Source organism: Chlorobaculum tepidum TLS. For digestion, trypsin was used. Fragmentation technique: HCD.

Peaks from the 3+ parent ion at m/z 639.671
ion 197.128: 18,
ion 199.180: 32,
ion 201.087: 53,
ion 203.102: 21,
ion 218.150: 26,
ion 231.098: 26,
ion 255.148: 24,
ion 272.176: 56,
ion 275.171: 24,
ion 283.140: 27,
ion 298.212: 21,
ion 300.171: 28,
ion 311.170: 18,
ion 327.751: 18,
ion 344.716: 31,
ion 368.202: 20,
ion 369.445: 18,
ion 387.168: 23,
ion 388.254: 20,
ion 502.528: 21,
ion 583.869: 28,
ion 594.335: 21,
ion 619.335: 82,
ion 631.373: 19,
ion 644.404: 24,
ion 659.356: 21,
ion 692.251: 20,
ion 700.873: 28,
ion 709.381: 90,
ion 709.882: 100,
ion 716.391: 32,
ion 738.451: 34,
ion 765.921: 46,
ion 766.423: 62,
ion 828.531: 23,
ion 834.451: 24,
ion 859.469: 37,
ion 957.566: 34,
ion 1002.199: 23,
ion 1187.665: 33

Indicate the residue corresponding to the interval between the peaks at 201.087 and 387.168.
Subtraction gives 186.081, which matches the residue mass of tryptophan (W) (186.079).

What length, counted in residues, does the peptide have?
17 residues in total.

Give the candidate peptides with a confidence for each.
#1 AEWLTETEEALKQLGAK: very strong

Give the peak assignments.
201.09 [b2]; 218.15 [y2]; 275.17 [y3]; 387.17 [b3]; 388.25 [y4]; 594.34 [y11++]; 644.40 [y6]; 700.87 [y13-NH3++]; 709.38 [y13++]; 709.88 [y13++ iso1]; 765.92 [y14++]; 766.42 [y14++ iso1]; 828.53 [y8]; 957.57 [y9]; 1187.67 [y11]

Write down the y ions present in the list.
y2, y3, y4, y6, y8, y9, y11, y13 and y14.

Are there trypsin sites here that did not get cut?
The missed-cleavage count is 1, with no cut after K12.

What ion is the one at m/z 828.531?
The ion y8 accounts for m/z 828.531: the last 8 residues (ALKQLGAK), charge 1+.